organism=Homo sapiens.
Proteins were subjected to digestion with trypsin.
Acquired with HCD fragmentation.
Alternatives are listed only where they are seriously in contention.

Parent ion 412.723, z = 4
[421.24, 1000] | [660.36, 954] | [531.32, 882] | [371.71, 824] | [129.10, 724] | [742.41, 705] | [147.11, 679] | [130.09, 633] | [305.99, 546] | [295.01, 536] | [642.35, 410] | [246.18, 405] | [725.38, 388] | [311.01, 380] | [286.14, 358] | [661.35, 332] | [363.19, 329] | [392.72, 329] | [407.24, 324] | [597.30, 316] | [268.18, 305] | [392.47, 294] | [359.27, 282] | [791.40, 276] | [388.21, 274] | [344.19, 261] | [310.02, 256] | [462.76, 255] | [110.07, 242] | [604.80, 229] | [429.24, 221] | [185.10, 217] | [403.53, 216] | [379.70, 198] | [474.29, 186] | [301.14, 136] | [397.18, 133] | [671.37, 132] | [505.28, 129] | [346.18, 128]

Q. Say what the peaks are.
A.
  129.10 y1-18
  130.09 y1-17
  147.11 y1
  246.18 y2
  268.18 b2-17
  286.14 internal GDL
  359.27 y3
  363.19 b7-17^2+
  371.71 b7^2+
  421.24 b8^2+
  474.29 y4
  531.32 y5
  642.35 y6-18
  660.36 y6
  671.37 b6
  725.38 b7-17
  742.41 b7

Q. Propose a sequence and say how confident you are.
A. KRPASMAVM(+15.99)EGDLVK
Estimated confidence: strong, 90%
Could also be: KRPASM(+15.99)AVMEGDLVK (very weak, 5%)
The fragments leave the site open.